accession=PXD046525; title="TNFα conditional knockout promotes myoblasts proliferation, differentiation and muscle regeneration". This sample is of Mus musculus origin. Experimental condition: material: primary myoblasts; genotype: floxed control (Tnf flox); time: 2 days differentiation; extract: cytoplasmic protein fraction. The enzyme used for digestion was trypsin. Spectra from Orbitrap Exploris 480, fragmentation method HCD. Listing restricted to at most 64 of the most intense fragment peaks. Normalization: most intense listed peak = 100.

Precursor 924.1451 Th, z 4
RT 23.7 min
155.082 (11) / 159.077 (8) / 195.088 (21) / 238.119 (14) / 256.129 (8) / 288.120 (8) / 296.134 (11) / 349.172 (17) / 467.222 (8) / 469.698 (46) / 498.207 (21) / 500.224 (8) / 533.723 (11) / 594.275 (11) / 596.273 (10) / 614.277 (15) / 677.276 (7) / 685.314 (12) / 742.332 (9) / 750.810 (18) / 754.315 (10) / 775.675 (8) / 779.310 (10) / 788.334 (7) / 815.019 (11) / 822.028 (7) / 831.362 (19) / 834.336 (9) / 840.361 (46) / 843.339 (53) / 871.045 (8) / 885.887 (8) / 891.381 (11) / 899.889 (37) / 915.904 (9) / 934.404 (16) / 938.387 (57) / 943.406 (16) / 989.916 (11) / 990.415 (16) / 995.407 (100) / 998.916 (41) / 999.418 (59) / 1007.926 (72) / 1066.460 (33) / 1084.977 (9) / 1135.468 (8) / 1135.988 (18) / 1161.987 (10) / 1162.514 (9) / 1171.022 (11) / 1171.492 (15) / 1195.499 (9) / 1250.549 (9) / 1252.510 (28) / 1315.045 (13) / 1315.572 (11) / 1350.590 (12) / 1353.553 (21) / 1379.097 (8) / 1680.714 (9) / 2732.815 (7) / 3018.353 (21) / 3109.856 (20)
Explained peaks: y3 at 349.172, y6 at 594.275, y7 at 754.315, y9 at 938.387, y9^2 at 469.698, y10 at 995.407, y10^2 at 498.207, y11 at 1066.460, y11^2 at 533.723, y12 at 1195.499, y13 at 1252.510, y14 at 1353.553, y14^2 at 677.276, y18^2 at 840.361, b2 at 195.088, b3 at 296.134, b5 at 500.224, b15^2 at 750.810, b16^2 at 779.310, b17^2 at 843.339, b18^2 at 899.889, b19^2 at 943.406, b20^2 at 1007.926, b22^2 at 1084.977, b23^2 at 1135.468, b24^2 at 1171.022, y18-H2O^2 at 831.362, b17-H2O^2 at 834.336, b18-NH3^2 at 891.381, b19-H2O^2 at 934.404, b20-H2O^2 at 998.916, b20-NH3^2 at 999.418, b24-H2O^2 at 1161.987, internal PG at 155.082, internal TG at 159.077, internal PGT-H2O at 238.119, internal PGT at 256.129, internal GTE at 288.120
Proposed sequence: GHTGFSSN[Deamidated]SEHGTEAGQISEPGTATGEAGPSC[Carbamidomethyl]SSASDK
Probability correct: 35%
Other possibilities: none of these (65%)
Observed mass: 3692.551 Da